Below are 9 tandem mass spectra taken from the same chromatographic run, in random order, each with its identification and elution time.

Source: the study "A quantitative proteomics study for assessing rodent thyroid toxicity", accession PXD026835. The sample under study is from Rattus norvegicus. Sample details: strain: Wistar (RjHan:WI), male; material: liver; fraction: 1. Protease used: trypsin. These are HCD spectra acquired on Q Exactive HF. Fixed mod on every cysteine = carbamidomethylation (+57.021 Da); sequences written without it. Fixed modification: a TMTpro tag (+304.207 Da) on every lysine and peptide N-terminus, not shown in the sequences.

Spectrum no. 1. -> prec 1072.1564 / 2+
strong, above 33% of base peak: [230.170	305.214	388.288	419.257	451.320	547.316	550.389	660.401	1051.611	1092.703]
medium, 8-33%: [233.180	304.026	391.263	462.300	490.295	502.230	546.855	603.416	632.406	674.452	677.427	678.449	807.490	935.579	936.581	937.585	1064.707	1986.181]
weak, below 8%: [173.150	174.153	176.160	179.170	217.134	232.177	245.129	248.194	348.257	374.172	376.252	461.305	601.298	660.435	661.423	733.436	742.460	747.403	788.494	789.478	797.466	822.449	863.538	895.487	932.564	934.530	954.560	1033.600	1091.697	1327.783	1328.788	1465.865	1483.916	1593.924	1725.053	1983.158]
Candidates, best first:
#1 NAGLKPFEQVK | almost certain
Annotated peaks: 451.32 [y1]; 550.39 [y2]; 678.45 [y3]; 807.49 [y4]; 954.56 [y5]; 1051.61 [y6]; 1483.92 [y7]; 742.46 [y7++]; 1725.05 [y10]; 419.26 [b1]; 490.30 [b2]; 547.32 [b3]; 660.40 [b4]; 1092.70 [b5]; 546.86 [b5++]; 1465.87 [b8]; 733.44 [b8++]; 1593.92 [b9]; 797.47 [b9++]; 660.44 [y3-H2O]; 661.42 [y3-NH3]; 789.48 [y4-H2O]; 1033.60 [y6-H2O]; 391.26 [a1]; 462.30 [a2]; 632.41 [a4]; 1064.71 [a5]; 217.13 [int PF-CO]; 245.13 [int PF]; 374.17 [int PFE]; 502.23 [int PFEQ]; 601.30 [int PFEQV]; 603.42 [int GLK]; 674.45 [int AGLK]; 677.43 [int KPF]; 305.21 [intact tag]
RT: 64.2 min

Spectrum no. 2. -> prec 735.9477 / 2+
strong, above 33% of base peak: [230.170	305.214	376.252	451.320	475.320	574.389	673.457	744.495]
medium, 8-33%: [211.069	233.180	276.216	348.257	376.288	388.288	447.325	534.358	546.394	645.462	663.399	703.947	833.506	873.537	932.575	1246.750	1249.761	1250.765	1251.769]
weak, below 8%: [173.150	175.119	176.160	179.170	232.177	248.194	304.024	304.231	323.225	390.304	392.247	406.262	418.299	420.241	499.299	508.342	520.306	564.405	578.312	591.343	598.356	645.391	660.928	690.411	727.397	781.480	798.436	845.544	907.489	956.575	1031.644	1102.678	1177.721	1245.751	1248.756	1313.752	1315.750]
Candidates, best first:
#1 AVVVAEM(ox)K | almost certain
Annotated peaks: 451.32 [y1]; 598.36 [y2]; 727.40 [y3]; 798.44 [y4]; 376.25 [b1]; 475.32 [b2]; 574.39 [b3]; 673.46 [b4]; 744.50 [b5]; 873.54 [b6]; 534.36 [y2-CH4SO]; 663.40 [y3-CH4SO]; 833.51 [y5-CH4SO]; 932.58 [y6-CH4SO]; 1031.64 [y7-CH4SO]; 956.58 [b7-CH4SO]; 348.26 [a1]; 447.33 [a2]; 546.39 [a3]; 645.46 [a4]; 845.54 [a6]; 703.95 [p-CH4SO++]; 305.21 [intact tag]
RT: 53.0 min

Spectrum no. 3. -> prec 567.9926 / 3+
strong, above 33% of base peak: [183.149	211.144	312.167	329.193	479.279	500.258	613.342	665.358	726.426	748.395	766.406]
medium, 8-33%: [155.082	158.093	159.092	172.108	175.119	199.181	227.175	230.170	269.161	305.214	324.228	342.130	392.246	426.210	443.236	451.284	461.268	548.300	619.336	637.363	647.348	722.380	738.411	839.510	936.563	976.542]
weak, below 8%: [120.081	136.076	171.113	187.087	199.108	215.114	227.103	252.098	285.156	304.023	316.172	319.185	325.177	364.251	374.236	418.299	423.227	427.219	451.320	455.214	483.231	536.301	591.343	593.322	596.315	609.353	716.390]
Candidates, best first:
#1 SSWTPLLLGNPGR | almost certain
Annotated peaks: 175.12 [y1]; 329.19 [y3]; 443.24 [y4]; 500.26 [y5]; 613.34 [y6]; 726.43 [y7]; 839.51 [y8]; 936.56 [y9]; 392.25 [b1]; 479.28 [b2]; 665.36 [b3]; 766.41 [b4]; 976.54 [b6]; 158.09 [y1-NH3]; 215.11 [y2-NH3]; 312.17 [y3-NH3]; 426.21 [y4-NH3]; 483.23 [y5-NH3]; 596.32 [y6-NH3]; 461.27 [b2-H2O]; 647.35 [b3-H2O]; 748.40 [b4-H2O]; 364.25 [a1]; 451.28 [a2]; 637.36 [a3]; 738.41 [a4]; 155.08 [int PG]; 171.11 [int LG]; 183.15 [int PL-CO]; 199.11 [int TP]; 199.18 [int LL-CO]; 211.14 [int PL]; 227.18 [int LL]; 285.16 [int LGN]; 324.23 [int PLL]; 159.09 [Imm-W]; 305.21 [intact tag]
RT: 90.0 min

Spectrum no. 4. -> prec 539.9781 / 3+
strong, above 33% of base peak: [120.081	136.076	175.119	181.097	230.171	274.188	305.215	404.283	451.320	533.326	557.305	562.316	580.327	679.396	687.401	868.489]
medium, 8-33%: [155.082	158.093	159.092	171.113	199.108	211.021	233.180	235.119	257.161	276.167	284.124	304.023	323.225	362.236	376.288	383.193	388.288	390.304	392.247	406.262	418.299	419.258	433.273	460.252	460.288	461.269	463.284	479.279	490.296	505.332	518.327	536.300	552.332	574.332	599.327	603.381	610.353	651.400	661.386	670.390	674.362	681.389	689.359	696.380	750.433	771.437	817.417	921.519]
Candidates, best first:
#1 SSTVAPTLPGEVR | almost certain
Annotated peaks: 175.12 [y1]; 274.19 [y2]; 460.25 [y4]; 557.31 [y5]; 670.39 [y6]; 771.44 [y7]; 868.49 [y8]; 392.25 [b1]; 479.28 [b2]; 580.33 [b3]; 679.40 [b4]; 750.43 [b5]; 158.09 [y1-NH3]; 257.16 [y2-NH3]; 921.52 [y9-H2O]; 461.27 [b2-H2O]; 562.32 [b3-H2O]; 661.39 [b4-H2O]; 552.33 [a3]; 651.40 [a4]; 284.12 [int PGE]; 383.19 [int PGEV]; 305.22 [intact tag]
RT: 58.6 min

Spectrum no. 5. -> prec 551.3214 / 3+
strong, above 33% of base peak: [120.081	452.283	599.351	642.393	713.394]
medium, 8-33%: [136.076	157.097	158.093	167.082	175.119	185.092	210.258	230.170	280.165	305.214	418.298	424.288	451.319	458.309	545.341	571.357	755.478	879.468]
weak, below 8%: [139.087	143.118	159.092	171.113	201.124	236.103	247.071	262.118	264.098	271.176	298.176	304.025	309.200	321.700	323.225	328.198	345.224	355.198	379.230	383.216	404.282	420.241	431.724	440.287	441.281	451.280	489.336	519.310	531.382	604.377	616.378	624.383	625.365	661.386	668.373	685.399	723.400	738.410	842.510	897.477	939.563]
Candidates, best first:
#1 FFNPSIPSLGLR | almost certain
Annotated peaks: 175.12 [y1]; 345.22 [y3]; 458.31 [y4]; 545.34 [y5]; 642.39 [y6]; 321.70 [y6++]; 755.48 [y7]; 842.51 [y8]; 939.56 [y9]; 452.28 [b1]; 599.35 [b2]; 713.39 [b3]; 897.48 [b5]; 158.09 [y1-NH3]; 271.18 [y2-NH3]; 328.20 [y3-NH3]; 441.28 [y4-NH3]; 624.38 [y6-H2O]; 625.37 [y6-NH3]; 879.47 [b5-H2O]; 424.29 [a1]; 571.36 [a2]; 685.40 [a3]; 143.12 [int LG-CO]; 157.10 [int PS-CO]; 167.08 [int PS-H2O]; 171.11 [int LG]; 185.09 [int PS]; 201.12 [int SI]; 262.12 [int FN]; 280.17 [int PSI-H2O]; 298.18 [int PSI]; 355.20 [int PSLG]; 120.08 [Imm-F]; 305.21 [intact tag]
RT: 101.5 min

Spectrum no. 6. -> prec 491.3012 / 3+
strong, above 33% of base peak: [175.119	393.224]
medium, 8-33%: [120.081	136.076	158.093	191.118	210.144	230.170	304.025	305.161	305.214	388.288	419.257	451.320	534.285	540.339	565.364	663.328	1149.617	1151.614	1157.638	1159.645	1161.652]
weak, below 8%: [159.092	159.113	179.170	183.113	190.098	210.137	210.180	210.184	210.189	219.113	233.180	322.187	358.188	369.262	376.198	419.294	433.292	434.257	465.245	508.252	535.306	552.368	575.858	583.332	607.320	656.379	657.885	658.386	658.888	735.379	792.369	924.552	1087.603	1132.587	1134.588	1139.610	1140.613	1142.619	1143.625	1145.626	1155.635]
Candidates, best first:
#1 KQVDAFR | almost certain
Annotated peaks: 175.12 [y1]; 322.19 [y2]; 393.22 [y3]; 508.25 [y4]; 607.32 [y5]; 735.38 [y6]; 369.26 [b1++]; 433.29 [b2++]; 540.34 [b4++]; 575.86 [b5++]; 158.09 [y1-NH3]; 305.16 [y2-NH3]; 376.20 [y3-NH3]; 191.12 [int AF-CO]; 219.11 [int AF]; 120.08 [Imm-F]; 305.21 [intact tag]
RT: 43.2 min

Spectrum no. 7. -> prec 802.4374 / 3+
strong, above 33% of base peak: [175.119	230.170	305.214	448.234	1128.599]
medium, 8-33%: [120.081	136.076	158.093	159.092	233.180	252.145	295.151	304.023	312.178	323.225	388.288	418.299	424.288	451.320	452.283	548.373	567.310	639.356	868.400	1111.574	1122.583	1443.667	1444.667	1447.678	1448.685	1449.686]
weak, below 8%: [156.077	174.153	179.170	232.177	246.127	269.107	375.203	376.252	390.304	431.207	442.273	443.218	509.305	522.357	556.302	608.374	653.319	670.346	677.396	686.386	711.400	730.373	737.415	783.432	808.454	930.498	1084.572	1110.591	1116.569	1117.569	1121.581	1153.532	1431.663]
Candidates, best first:
#1 FDYKDPTFLNLMHR | almost certain
Annotated peaks: 175.12 [y1]; 312.18 [y2]; 443.22 [y3]; 556.30 [y4]; 670.35 [y5]; 783.43 [y6]; 930.50 [y7]; 1128.60 [y9]; 452.28 [b1]; 567.31 [b2]; 730.37 [b3]; 639.36 [b5++]; 158.09 [y1-NH3]; 295.15 [y2-NH3]; 653.32 [y5-NH3]; 1110.59 [y9-H2O]; 1111.57 [y9-NH3]; 424.29 [a1]; 269.11 [int MH]; 375.20 [int FLN]; 686.39 [int PTFLNL]; 711.40 [int DYK]; 808.45 [int YKDP]; 120.08 [Imm-F]; 136.08 [Imm-Y]; 305.21 [intact tag]
RT: 88.6 min

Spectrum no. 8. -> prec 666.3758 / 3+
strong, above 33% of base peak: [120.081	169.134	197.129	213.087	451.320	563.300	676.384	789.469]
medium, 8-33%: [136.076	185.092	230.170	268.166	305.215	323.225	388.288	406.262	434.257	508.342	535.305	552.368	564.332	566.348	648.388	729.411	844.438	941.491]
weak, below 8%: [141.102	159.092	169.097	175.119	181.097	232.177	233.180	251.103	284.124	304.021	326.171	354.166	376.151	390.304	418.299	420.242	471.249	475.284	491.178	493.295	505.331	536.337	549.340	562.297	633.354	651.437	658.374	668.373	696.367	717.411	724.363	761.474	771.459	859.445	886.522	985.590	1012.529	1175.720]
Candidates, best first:
#1 EEIIPVAPDYDK | almost certain
Annotated peaks: 451.32 [y1]; 566.35 [y2]; 729.41 [y3]; 844.44 [y4]; 941.49 [y5]; 471.25 [y5++]; 1012.53 [y6]; 434.26 [b1]; 563.30 [b2]; 676.38 [b3]; 789.47 [b4]; 886.52 [b5]; 985.59 [b6]; 658.37 [b3-H2O]; 771.46 [b4-H2O]; 406.26 [a1]; 535.31 [a2]; 648.39 [a3]; 761.47 [a4]; 141.10 [int AP-CO]; 169.10 [int AP]; 169.13 [int PV-CO]; 185.09 [int PD-CO]; 197.13 [int PV]; 213.09 [int PD]; 268.17 [int PVA]; 284.12 [int APD]; 376.15 [int PDY]; 491.18 [int PDYD]; 136.08 [Imm-Y]; 305.22 [intact tag]
RT: 81.5 min

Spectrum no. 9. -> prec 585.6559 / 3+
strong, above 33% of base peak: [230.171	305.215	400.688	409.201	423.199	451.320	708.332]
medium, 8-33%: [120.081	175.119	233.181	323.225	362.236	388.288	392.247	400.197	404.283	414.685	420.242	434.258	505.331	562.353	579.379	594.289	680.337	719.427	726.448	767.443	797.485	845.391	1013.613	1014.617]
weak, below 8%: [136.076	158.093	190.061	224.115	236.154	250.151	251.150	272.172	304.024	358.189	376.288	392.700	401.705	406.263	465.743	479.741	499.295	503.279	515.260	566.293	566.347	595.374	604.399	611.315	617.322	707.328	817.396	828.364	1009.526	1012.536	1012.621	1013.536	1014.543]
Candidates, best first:
#1 ECNHLAFQK | almost certain
Annotated peaks: 451.32 [y1]; 579.38 [y2]; 726.45 [y3]; 797.49 [y4]; 434.26 [b1]; 594.29 [b2]; 708.33 [b3]; 845.39 [b4]; 423.20 [b4++]; 479.74 [b5++]; 515.26 [b6++]; 562.35 [y2-NH3]; 828.36 [b4-NH3]; 414.69 [b4-NH3++]; 406.26 [a1]; 566.29 [a2]; 680.34 [a3]; 817.40 [a4]; 251.15 [int HL]; 120.08 [Imm-F]; 305.22 [intact tag]
RT: 48.7 min